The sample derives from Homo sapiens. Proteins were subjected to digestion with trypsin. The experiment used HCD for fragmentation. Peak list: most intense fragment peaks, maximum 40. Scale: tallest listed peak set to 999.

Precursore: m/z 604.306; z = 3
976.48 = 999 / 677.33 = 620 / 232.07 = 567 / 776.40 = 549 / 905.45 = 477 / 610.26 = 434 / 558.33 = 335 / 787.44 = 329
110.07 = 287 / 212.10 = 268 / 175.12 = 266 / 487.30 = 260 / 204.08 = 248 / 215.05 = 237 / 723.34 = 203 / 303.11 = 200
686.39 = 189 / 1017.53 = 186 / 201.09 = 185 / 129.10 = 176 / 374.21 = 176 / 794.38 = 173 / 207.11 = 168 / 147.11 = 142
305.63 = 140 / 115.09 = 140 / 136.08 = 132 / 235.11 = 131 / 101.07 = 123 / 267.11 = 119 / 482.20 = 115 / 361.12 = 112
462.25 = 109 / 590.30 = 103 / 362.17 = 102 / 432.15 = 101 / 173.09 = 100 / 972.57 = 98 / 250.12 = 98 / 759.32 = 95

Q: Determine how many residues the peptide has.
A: Length: 16 residues.

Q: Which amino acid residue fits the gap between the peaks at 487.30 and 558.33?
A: Peak-to-peak difference 71.03; matches alanine (A), residue mass 71.04.

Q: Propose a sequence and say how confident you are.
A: HESQQLATETQALAQR, 0.99

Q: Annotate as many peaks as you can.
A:
610.26 b5
558.33 y5
787.44 y7
110.07 immonium H
175.12 y1
487.30 y4
723.34 b6
686.39 y6
1017.53 y9
374.21 y3
794.38 b7
305.63 b5++
101.07 immonium Q
267.11 b2
482.20 b4
362.17 b6++
Further peaks fit a co-eluting peptide: AC(cam)AEVSQWTR [z=2] - b2 232.07, b3 303.11, b4 432.15, y3 462.25, y4 590.30, y5 677.33, y6 776.40, y7 905.45, y8 976.48